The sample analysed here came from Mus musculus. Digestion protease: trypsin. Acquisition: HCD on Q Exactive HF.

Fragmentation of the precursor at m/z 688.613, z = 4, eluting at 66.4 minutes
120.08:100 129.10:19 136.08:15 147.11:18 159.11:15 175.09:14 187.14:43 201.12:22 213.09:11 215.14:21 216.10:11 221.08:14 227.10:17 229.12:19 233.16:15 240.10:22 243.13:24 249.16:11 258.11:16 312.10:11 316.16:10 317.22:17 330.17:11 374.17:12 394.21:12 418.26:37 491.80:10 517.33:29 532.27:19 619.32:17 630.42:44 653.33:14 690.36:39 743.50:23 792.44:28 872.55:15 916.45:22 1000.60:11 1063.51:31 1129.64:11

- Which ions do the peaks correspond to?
    120.08 imm. F
  129.10 y1-18
  147.11 y1
  159.11 y3^2
  201.12 y4-17^2
  215.14 int. IE-28
  227.10 int. PE
  229.12 int. VE
  240.10 int. EQ-18
  243.13 int. IE
  258.11 int. EQ
  317.22 y3
  374.17 int. PEF
  394.21 b8^2
  418.26 y4
  491.80 y9-18^2
  517.33 y5
  532.27 b10^2
  619.32 b6
  630.42 y6
  653.33 b12^2
  690.36 b7
  743.50 y7
  872.55 y8
  916.45 b9
  1000.60 y9
  1063.51 b10
  1129.64 y10

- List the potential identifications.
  {"APIHAEAPEFIEMSVEQEILVTGIK": "99%"}

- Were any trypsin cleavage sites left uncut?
  No.